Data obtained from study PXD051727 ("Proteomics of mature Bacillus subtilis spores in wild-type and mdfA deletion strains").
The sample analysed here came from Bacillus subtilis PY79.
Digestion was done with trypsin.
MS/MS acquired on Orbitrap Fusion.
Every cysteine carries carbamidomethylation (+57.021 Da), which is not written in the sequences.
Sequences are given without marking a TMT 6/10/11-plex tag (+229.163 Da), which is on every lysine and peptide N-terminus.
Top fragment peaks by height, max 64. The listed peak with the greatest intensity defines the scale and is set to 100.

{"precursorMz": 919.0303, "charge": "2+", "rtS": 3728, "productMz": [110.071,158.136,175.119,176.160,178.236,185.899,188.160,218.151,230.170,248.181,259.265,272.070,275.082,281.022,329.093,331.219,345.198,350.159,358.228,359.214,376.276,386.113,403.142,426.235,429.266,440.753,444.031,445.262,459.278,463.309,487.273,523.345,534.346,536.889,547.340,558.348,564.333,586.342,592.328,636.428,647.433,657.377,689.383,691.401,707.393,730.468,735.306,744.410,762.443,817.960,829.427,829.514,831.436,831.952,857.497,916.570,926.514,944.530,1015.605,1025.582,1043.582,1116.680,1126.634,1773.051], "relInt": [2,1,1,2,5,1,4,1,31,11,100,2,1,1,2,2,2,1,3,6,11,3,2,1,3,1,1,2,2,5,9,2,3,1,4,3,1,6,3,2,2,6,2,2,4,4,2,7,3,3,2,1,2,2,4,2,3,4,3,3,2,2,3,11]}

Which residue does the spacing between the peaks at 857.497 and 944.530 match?
A residue mass of 87.032, that of serine (S), matches the observed gap of 87.033.

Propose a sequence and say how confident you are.
EQVASLSVM(ox)IASK 99%

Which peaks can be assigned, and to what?
230.170 cleaved tag; 331.219 a1; 359.214 b1; 376.276 y1; 459.278 a2; 463.309 y2; 487.273 b2; 534.346 y3; 558.348 a3; 586.342 b3; 647.433 y4; 657.377 b4; 730.468 y5-CH4SO; 744.410 b5; 857.497 b6; 916.570 y7-CH4SO; 926.514 b7-H2O; 944.530 b7; 1025.582 b8-H2O; 1116.680 y9-CH4SO; 1126.634 b9-CH4SO

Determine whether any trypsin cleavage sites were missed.
None were missed.